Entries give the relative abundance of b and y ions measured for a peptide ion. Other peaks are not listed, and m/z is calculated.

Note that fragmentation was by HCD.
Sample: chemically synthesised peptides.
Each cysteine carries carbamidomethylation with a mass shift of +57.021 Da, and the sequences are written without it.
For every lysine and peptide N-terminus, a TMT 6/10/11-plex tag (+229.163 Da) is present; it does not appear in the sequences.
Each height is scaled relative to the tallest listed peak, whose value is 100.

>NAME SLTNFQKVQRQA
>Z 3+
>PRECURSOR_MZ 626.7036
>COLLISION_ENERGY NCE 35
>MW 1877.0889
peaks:
374.215; 12 <y3> / 502.273; 12 <y4> / 531.334; 25 <b3> / 601.342; 25 <y5> / 617.367; 25 <y8²⁺> /
639.385; 100 <b7²⁺> / 645.377; 62 <b4> / 688.919; 50 <b8²⁺> / 752.948; 38 <b9²⁺>
//

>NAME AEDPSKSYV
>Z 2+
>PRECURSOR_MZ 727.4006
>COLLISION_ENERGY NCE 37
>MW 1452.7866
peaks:
301.207; 13 <b1> / 430.250; 15 <b2> / 543.813; 9 <b6²⁺> / 545.277; 100 <b3> / 587.329; 9 <b7²⁺> /
642.330; 1 <b4> / 668.861; 8 <b8²⁺> / 725.440; 4 <y4> / 729.362; 3 <b5> / 812.472; 3 <y5> /
909.524; 55 <y6> / 1024.551; 4 <y7> / 1153.594; 3 <y8>
//

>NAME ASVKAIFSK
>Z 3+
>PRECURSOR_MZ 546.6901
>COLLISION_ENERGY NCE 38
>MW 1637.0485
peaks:
301.207; 60 <b1> / 376.276; 54 <y1> / 388.239; 34 <b2> / 422.786; 46 <b4²⁺> / 458.305; 100 <b5²⁺> /
463.308; 57 <y2> / 487.308; 23 <b3> / 514.847; 91 <b6²⁺> / 576.381; 26 <y6²⁺> / 588.381; 31 <b7²⁺> /
610.376; 77 <y3> / 625.915; 14 <y7²⁺> / 631.897; 11 <b8²⁺> / 669.431; 40 <y8²⁺> / 723.460; 26 <y4> /
794.497; 23 <y5> / 844.566; 6 <b4> / 915.603; 3 <b5> / 1028.687; 6 <b6>
//

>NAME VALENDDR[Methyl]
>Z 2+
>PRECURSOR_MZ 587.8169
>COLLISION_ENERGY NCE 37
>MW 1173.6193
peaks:
189.135; 90 <y1> / 304.162; 100 <y2> / 329.239; 32 <b1> / 400.276; 27 <b2> / 419.188; 2 <y3> /
513.360; 20 <b3> / 533.231; 9 <y4> / 642.402; 18 <b4> / 662.274; 5 <y5> / 756.445; 7 <b5> /
775.358; 6 <y6> / 846.395; 23 <y7> / 871.472; 41 <b6> / 986.499; 19 <b7>
//

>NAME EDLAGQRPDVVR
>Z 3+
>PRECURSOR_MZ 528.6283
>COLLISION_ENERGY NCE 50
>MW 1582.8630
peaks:
175.119; 78 <y1> / 274.187; 7 <y2> / 293.171; 2 <y5²⁺> / 359.213; 16 <b1> / 373.256; 38 <y3> /
474.240; 100 <b2> / 488.283; 8 <y4> / 500.275; 3 <b7²⁺> / 555.823; 2 <y10²⁺> / 585.336; 23 <y5> /
587.324; 28 <b3> / 606.315; 17 <b9²⁺> / 658.361; 13 <b4> / 715.382; 7 <b5> / 843.441; 3 <b6>
//

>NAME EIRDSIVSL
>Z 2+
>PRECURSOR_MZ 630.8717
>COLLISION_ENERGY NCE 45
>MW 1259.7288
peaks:
132.102; 39 <y1> / 219.134; 49 <y2> / 359.213; 70 <b1> / 372.216; 100 <b4²⁺> / 415.732; 90 <b5²⁺> /
472.297; 55 <b2> / 521.808; 11 <b7²⁺> / 565.324; 9 <b8²⁺> / 628.398; 9 <b3> / 743.425; 13 <b4> /
789.446; 18 <y7> / 830.457; 13 <b5> / 902.531; 15 <y8> / 943.541; 7 <b6>
//

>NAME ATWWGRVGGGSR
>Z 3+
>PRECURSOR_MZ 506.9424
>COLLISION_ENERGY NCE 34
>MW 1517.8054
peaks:
175.119; 75 <y1> / 266.646; 4 <y6²⁺> / 301.207; 18 <b1> / 319.172; 5 <y3> / 344.696; 4 <y7²⁺> /
373.207; 11 <y8²⁺> / 376.194; 20 <y4> / 402.255; 42 <b2> / 433.215; 100 <y5> / 466.246; 11 <y9²⁺> /
494.272; 80 <b6²⁺> / 532.284; 100 <y6> / 543.806; 5 <b7²⁺> / 559.286; 16 <y10²⁺> / 572.317; 7 <b8²⁺> /
588.334; 96 <b3> / 600.827; 13 <b9²⁺> / 609.810; 38 <y11²⁺> / 629.338; 42 <b10²⁺> / 672.854; 62 <b11²⁺> /
745.406; 5 <y8> / 774.414; 16 <b4> / 831.435; 13 <b5>
//

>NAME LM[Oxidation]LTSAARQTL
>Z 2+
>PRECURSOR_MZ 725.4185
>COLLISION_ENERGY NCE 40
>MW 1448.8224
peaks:
132.102; 11 <y1> / 233.150; 14 <y2> / 343.254; 100 <b1> / 361.208; 5 <y3> / 490.290; 17 <b2> /
517.309; 8 <y4> / 545.318; 9 <b8²⁺> / 588.346; 11 <y5> / 603.374; 8 <b3> / 659.383; 21 <y6> /
704.421; 9 <b4> / 746.416; 53 <y7> / 791.453; 9 <b5> / 847.463; 39 <y8> / 862.491; 10 <b6> /
933.528; 6 <b7> / 960.547; 32 <y9>
//

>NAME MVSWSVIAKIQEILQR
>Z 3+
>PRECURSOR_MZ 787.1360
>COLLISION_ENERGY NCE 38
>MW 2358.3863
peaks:
175.119; 86 <y1> / 303.178; 11 <y2> / 361.211; 100 <b1> / 416.262; 21 <y3> / 460.279; 55 <b2> /
529.346; 42 <y4> / 547.311; 53 <b3> / 628.898; 17 <y8²⁺> / 658.388; 24 <y5> / 664.417; 21 <y9²⁺> /
720.959; 23 <y10²⁺> / 730.939; 64 <b9²⁺> / 733.390; 26 <b4> / 770.493; 12 <y11²⁺> / 786.447; 55 <y6> /
814.009; 28 <y12²⁺> / 820.422; 66 <b5> / 851.510; 32 <b11²⁺> / 899.531; 45 <y7> / 907.049; 23 <y13²⁺> /
916.031; 58 <b12²⁺> / 919.491; 46 <b6> / 950.565; 40 <y14²⁺> / 972.573; 25 <b13²⁺> / 1000.099; 33 <y15²⁺> /
1029.115; 10 <b14²⁺> / 1032.575; 38 <b7> / 1093.145; 24 <b15²⁺> / 1103.612; 92 <b8> / 1256.789; 23 <y8> /
1327.826; 43 <y9> / 1440.910; 26 <y10> / 1539.978; 8 <y11> / 1627.010; 11 <y12>
//

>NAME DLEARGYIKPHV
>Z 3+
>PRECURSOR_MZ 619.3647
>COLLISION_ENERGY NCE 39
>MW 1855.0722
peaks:
118.086; 2 <y1> / 255.145; 87 <y2> / 345.197; 100 <b1> / 352.198; 95 <y3> / 407.735; 17 <b5²⁺> /
436.245; 6 <b6²⁺> / 458.281; 36 <b2> / 493.305; 15 <y6²⁺> / 517.777; 10 <b7²⁺> / 521.816; 2 <y7²⁺> /
574.319; 11 <b8²⁺> / 587.324; 81 <b3> / 635.385; 37 <y9²⁺> / 658.361; 21 <b4> / 709.456; 12 <y4> /
752.948; 6 <b9²⁺> / 756.448; 20 <y11²⁺> / 814.462; 9 <b5> / 822.540; 4 <y5> / 1034.547; 4 <b7> /
1042.625; 7 <y7> / 1147.631; 10 <b8>
//

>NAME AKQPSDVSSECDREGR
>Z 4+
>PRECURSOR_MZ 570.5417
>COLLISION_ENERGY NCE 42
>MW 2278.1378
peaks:
175.119; 19 <y1> / 181.095; 5 <y3²⁺> / 232.140; 32 <y2> / 259.146; 43 <y4²⁺> / 301.207; 9 <b1> /
329.736; 21 <b2²⁺> / 361.183; 13 <y3> / 393.766; 43 <b3²⁺> / 396.674; 21 <y6²⁺> / 485.808; 8 <b5²⁺> /
504.712; 3 <y8²⁺> / 517.284; 8 <y4> / 543.321; 100 <b6²⁺> / 548.228; 6 <y9²⁺> / 592.856; 11 <b7²⁺> /
597.762; 38 <y10²⁺> / 636.372; 12 <b8²⁺> / 640.328; 2 <b13³⁺> / 655.276; 5 <y11²⁺> / 658.465; 3 <b2> /
660.320; 5 <y15³⁺> / 679.888; 4 <b9²⁺> / 698.792; 8 <y12²⁺> / 744.409; 4 <b10²⁺> / 747.318; 21 <y13²⁺> /
881.938; 4 <b12²⁺> / 1194.517; 4 <y10>
//